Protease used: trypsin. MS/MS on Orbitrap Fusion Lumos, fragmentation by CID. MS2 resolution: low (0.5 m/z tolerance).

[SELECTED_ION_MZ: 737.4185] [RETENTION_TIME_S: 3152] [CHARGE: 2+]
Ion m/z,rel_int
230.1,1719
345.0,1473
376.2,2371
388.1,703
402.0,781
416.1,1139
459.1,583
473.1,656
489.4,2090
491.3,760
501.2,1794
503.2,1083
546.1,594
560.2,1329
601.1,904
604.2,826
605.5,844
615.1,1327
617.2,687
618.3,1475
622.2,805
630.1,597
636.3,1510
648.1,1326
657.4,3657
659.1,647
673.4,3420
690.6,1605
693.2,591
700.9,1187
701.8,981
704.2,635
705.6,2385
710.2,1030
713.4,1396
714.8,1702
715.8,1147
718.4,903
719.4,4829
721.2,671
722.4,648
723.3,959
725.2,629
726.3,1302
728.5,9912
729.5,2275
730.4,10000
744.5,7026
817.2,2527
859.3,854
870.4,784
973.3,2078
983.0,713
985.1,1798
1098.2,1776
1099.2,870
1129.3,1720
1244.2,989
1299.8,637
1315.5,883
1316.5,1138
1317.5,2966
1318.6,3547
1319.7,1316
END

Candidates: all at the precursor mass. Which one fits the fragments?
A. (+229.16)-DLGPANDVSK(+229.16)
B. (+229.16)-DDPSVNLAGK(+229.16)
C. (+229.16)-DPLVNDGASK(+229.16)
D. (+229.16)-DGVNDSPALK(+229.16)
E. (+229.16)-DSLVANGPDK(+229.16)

D, which is (+229.16)-DGVNDSPALK(+229.16). b and y ion matches: 4 for A, 7 for B, 4 for C, 16 for D and 7 for E.

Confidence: 0.99
Fragment matches: b5 at 730.4; precursor-H2O++ at 728.5; y5 at 744.5; y4 at 657.4; b6 at 817.2; y1 at 376.2; y2 at 489.4; y7 at 973.3; b3 at 501.2; y9 at 1129.3; b1 at 345.0; y3 at 560.2; b4 at 615.1; y5-H2O at 726.3; y6 at 859.3; b2 at 402.0; a3 at 473.1